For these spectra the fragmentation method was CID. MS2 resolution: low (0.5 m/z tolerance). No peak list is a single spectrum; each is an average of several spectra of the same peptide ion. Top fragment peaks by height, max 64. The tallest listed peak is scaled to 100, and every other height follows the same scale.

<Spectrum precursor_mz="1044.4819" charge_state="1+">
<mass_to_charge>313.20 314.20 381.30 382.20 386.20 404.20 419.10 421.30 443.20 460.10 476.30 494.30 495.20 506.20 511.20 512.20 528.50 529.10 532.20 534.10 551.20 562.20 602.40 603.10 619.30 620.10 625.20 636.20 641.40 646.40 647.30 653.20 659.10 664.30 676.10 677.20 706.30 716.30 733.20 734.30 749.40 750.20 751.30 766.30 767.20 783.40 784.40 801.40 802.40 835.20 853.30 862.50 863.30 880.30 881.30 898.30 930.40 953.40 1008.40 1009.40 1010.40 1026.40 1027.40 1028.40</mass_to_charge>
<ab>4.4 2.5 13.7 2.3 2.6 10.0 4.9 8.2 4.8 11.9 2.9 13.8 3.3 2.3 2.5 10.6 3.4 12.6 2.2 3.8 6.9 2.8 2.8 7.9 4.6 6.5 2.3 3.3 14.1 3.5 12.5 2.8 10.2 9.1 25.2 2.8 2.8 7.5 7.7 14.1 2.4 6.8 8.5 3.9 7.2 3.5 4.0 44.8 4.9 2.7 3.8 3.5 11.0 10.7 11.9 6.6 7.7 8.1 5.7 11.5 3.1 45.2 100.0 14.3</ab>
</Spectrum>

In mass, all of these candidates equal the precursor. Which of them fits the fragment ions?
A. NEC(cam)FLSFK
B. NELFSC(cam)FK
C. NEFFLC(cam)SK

Select A (NEC(cam)FLSFK). Matched b and y ions per candidate: 10 for A, 4 for B and 3 for C.

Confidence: 99%
Fragment matches:
* 381.30 = y3
* 494.30 = y4
* 641.40 = y5
* 801.40 = y6
* 404.20 = b3
* 664.30 = b5
* 751.30 = b6
* 880.30 = b7-H2O
* 1026.40 = precursor-H2O
* 1027.40 = precursor-NH3
* 382.20 = y3 M+1
* 495.20 = y4 M+1
* 802.40 = y6 M+1